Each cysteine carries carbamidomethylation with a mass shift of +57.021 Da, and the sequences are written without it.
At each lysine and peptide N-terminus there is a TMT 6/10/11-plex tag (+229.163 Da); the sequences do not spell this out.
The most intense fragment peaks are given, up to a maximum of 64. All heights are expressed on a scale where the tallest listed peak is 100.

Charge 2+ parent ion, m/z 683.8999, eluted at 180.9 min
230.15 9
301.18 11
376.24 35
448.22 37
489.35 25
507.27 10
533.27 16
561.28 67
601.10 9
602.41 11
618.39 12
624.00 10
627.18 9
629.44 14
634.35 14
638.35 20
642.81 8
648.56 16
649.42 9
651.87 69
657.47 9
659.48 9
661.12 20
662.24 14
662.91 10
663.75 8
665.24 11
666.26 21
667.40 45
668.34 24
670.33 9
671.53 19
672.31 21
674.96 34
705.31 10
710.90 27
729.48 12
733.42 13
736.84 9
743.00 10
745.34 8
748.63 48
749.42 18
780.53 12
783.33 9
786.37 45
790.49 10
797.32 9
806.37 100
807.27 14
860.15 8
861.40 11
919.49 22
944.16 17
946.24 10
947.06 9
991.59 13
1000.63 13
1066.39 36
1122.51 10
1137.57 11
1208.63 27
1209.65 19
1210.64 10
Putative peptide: AFLPAMMK (98%)
Matched intensity: 37%
Precursor neutral mass: 1365.785 Da
Residues the ladder does not order: P4-A5
Peak identities: 301.18 (b1), 376.24 (y1), 448.22 (b2), 489.35 (y2-H2O), 507.27 (y2), 533.27 (a3), 561.28 (b3), 638.35 (y3), 674.96 (parent-H2O++), 729.48 (b5), 806.37 (y5), 807.27 (y5 isotope), 919.49 (y6), 991.59 (b7), 1066.39 (y7)

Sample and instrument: The material is from Rattus norvegicus. Sample conditions: strain: Han Wistar (RjHan:WI); time: 12 weeks on diet; diet: CDAA and CSAA animals mixed in one TMT plex. The sample was digested using trypsin. Spectra from Orbitrap Fusion Lumos, fragmentation method CID. Fragment m/z values are accurate only to about 0.5.